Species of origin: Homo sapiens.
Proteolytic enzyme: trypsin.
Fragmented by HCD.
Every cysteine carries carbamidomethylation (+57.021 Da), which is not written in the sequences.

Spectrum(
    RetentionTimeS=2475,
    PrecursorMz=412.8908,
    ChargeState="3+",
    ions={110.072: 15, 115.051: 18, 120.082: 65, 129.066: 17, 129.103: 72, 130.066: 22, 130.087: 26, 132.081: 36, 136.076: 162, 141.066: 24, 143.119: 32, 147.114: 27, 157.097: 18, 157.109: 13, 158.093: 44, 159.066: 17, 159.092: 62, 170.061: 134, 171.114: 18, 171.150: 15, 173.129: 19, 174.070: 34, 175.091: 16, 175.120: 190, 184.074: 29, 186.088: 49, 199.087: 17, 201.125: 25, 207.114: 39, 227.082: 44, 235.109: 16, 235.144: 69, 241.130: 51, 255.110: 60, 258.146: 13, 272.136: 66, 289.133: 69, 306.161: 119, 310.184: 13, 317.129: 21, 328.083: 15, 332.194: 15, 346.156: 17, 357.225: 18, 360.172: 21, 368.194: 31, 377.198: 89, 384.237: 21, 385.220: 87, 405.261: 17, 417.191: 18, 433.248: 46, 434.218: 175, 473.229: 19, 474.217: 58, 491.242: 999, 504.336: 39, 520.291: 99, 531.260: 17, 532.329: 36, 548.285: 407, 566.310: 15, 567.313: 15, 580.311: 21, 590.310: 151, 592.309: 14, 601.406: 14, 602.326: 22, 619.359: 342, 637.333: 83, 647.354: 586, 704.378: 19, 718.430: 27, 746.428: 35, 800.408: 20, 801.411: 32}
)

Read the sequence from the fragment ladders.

The neutral mass of the precursor (m/z 412.8908, 3+) is 1235.651 Da.

y series, reading in from the C-terminus, initial value water plus a proton (19.018):
y1 175.120: +156.102 = R
y2 306.161: +131.041 = M
y3 377.198: +71.037 = A
y4 434.218: +57.020 = G
y5 491.242: +57.024 = G
y6 590.310: +99.068 = V
MH+ exceeds the last y ion by 646.35, corresponding to an unread stretch

b series, N-terminal residue first, counted from a proton (1.007):
b2 272.136: +271.129 = a gap (could be D + R, in either order)
b3 385.220: +113.084 = L/I
b4 548.285: +163.065 = Y
b5 647.354: +99.069 = V
b6 746.428: +99.074 = V

Reading, N- to C-terminus: [gap 271.129]LYVVGGAMR (unresolved stretches are given as masses). L = Leu or Ile.

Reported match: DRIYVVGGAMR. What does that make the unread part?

271.129: DR, 271.128 by calculation
Whole peptide: calculated 1235.644 Da, measured 1235.651.

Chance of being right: 0.99
Ion assignments:
y1 +R	175.120
y2 +M	306.161
y3 +A	377.198
y4 +G	434.218
y5 +G	491.242
y6 +V	590.310
b2 +DR	272.136
b3 +I	385.220
b4 +Y	548.285
b5 +V	647.354
b6 +V	746.428
y1-H2O	157.109
y1-NH3	158.093
y2-NH3	289.133
y3-NH3	360.172
y4-NH3	417.191
y5-NH3	474.217
b2-NH3	255.110
b3-NH3	368.194
b4-NH3	531.260
a3	357.225
a4	520.291
a5	619.359
a6	718.430
internal GG	115.051
internal GA	129.066
internal VG-CO	129.103
internal VG	157.097
internal GGA	186.088
internal GGAM	317.129
internal RIYV	532.329
imm. Y	136.076